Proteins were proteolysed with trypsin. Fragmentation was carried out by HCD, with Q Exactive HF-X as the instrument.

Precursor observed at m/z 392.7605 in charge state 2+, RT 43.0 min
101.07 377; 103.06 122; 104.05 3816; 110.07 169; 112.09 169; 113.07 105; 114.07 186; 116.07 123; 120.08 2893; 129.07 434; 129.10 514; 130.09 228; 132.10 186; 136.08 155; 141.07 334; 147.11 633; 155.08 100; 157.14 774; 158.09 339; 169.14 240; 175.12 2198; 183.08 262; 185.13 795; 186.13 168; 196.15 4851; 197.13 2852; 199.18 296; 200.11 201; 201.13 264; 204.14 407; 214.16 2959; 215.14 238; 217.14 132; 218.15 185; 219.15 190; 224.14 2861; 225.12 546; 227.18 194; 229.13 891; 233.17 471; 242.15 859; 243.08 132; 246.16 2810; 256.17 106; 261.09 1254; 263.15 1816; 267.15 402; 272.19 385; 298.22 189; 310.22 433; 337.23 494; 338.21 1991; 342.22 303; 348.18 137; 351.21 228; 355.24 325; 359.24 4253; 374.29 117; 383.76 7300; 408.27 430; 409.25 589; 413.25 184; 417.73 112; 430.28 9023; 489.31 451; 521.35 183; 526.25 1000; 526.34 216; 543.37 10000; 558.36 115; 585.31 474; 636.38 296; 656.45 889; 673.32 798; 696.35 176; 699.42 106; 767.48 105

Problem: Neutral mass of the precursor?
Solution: The calculation (m/z − 1.00728) × 2 returns 783.506 Da.

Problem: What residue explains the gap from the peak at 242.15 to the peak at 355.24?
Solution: Measured gap 113.09 versus residue mass 113.08: a match to leucine or isoleucine (L/I).

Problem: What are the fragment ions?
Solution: 175.12 -> y1 +R | 246.16 -> y2 +A | 359.24 -> y3 +I | 430.28 -> y4 +A | 543.37 -> y5 +L | 272.19 -> y5^2+ | 656.45 -> y6 +L | 242.15 -> b2 +QL | 355.24 -> b3 +L | 158.09 -> y1-17 | 229.13 -> y2-17 | 342.22 -> y3-17 | 413.25 -> y4-17 | 526.34 -> y5-17 | 224.14 -> b2-18 | 225.12 -> b2-17 | 337.23 -> b3-18 | 338.21 -> b3-17 | 408.27 -> b4-18 | 409.25 -> b4-17 | 521.35 -> b5-18 | 101.07 -> a1 | 214.16 -> a2 | 383.76 -> precursor-18^2+ | 157.14 -> int(LA-28) | 185.13 -> int(LA) | 199.18 -> int(LL-28) | 227.18 -> int(LL) | 256.17 -> int(AIA) | 298.22 -> int(LLA) | 112.09 -> immonium R-17

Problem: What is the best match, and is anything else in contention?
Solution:
1. QLLAIAR [99%]

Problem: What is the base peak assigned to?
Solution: The ion y5 gives the peak at m/z 543.37; it corresponds to the last 5 residues (LAIAR), charge 1+.

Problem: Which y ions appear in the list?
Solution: y1, y2, y3, y4, y5 and y6.

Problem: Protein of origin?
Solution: ABC transporter ATP-binding protein (KII88_01760, A0AB35FXX0, Leuconostoc gelidum), residues 497 to 503; it is shared, with other genes numbering 1.